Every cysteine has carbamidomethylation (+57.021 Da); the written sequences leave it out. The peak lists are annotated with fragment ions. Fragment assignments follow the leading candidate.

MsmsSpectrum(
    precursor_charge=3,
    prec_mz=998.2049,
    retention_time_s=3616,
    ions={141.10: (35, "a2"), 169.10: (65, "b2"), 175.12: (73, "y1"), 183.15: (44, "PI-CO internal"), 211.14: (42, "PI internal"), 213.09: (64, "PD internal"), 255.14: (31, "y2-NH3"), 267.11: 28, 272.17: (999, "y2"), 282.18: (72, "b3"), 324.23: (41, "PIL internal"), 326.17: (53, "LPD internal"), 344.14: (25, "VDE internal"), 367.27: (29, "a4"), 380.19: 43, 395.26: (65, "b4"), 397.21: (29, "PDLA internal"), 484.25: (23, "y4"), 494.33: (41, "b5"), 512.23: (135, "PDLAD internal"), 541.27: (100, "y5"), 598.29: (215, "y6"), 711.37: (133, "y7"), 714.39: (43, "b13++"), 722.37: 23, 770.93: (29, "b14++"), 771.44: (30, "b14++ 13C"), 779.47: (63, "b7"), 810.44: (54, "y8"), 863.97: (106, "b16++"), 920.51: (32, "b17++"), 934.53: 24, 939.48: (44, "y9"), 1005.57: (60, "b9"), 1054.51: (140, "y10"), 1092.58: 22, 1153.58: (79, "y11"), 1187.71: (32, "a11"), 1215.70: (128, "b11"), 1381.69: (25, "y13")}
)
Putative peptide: APILVERPEPLPDLADLVDEVIGGPDPR
ID confidence: confident
Modified residues: none | Elemental formula: C134H218N34O43 | Calculated mass: 2991.5917 Da | Share of listed intensity explained: 96% | Bond coverage: 21 of 27 | Organism: Homo sapiens | Measured neutral mass: 2991.593 Da

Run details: This sample is of Homo sapiens origin. Fragmentation by HCD.